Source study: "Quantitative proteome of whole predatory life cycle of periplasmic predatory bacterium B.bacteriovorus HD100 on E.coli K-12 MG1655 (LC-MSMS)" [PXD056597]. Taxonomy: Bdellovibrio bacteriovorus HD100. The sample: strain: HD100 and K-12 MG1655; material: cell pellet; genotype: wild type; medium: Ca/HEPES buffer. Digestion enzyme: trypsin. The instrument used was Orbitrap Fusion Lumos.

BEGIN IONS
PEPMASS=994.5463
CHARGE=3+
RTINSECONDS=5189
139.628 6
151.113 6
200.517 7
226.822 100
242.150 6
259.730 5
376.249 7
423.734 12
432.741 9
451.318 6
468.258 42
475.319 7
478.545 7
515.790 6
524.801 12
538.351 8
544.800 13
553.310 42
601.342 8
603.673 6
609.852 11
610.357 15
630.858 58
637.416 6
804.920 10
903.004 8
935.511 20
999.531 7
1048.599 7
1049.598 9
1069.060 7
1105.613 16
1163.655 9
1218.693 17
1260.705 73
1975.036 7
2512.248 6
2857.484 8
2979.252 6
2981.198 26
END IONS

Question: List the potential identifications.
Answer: (+304.21)-AVSTSNALGLMQMIPPTAQEVSK(+304.21)
P(correct): 99%

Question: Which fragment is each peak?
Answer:
242.15: internal-ALG
376.25: b1
451.32: y1
475.32: b2
524.80: y7-H2O^2
538.35: y2
630.86: y9^2
637.42: y3
935.51: b7
1048.60: b8
1049.60: b8 13C
1105.61: b9
1163.66: y8
1218.69: b10
1260.71: y9

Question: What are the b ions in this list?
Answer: b1, b2, b7, b8, b9 and b10.